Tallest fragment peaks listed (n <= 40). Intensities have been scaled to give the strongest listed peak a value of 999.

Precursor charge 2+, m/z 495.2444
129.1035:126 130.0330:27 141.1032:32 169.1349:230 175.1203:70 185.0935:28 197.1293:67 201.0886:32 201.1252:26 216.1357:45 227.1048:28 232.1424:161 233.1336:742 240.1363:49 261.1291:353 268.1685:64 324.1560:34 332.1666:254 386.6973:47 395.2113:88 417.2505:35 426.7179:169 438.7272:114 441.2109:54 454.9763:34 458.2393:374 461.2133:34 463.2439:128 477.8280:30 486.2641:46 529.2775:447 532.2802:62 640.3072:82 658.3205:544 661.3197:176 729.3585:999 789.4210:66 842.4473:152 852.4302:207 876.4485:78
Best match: M[Oxidation]LAEAPEGR (0.99)
Mods: oxidation on M1
Mass error: +9.6 ppm
Cleavages seen: 7 of 8
From protein: Radial spoke head 14 homolog (RSPH14, Q9UHP6)
Measured neutral mass: 988.474 Da
Assignments: y1 (175.1203), y2 (232.1424), y4 (458.2393), y5 (529.2775), y6 (658.3205), y7 (729.3585), y8 (842.4473), b2 (261.1291), b3 (332.1666), b4 (461.2133), y4-NH3 (441.2109), y6-H2O (640.3072), b2-CH4SO (197.1293), b3-CH4SO (268.1685), a2 (233.1336), precursor-CH4SO++ (463.2439), int. AE (201.0886), int. PE (227.1048)

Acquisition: Taxon: Homo sapiens. Which fragmentation method? HCD.